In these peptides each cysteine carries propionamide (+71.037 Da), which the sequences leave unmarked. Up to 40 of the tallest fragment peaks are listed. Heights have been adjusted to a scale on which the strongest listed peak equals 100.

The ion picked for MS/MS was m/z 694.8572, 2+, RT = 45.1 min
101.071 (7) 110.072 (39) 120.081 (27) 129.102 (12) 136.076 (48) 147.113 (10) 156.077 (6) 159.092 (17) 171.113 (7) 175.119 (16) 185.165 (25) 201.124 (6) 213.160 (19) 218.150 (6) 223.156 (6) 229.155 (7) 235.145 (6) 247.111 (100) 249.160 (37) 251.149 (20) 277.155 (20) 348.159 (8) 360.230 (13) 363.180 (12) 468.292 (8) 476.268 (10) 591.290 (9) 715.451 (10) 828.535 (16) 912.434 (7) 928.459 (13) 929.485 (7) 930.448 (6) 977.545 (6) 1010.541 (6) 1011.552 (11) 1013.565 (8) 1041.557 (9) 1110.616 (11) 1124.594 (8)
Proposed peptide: VLFVMSHGGITPM
Reliability: tentative, 40%
Not ruled out: VLFVMSHGGLTPM [tentative, 40%]
Leucine and isoleucine cannot be told apart here.
Neutral mass: 1387.700 Da
Interpreted peaks (best match): y2 at 247.111, y3 at 348.159, b2 at 213.160, b3 at 360.230, b10 at 1041.557, b11-H2O at 1124.594, a2 at 185.165, a10 at 1013.565, GI internal at 171.113, immonium H at 110.072, immonium F at 120.081

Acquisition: The proteins underwent trypsin digestion. Acquired on Q Exactive.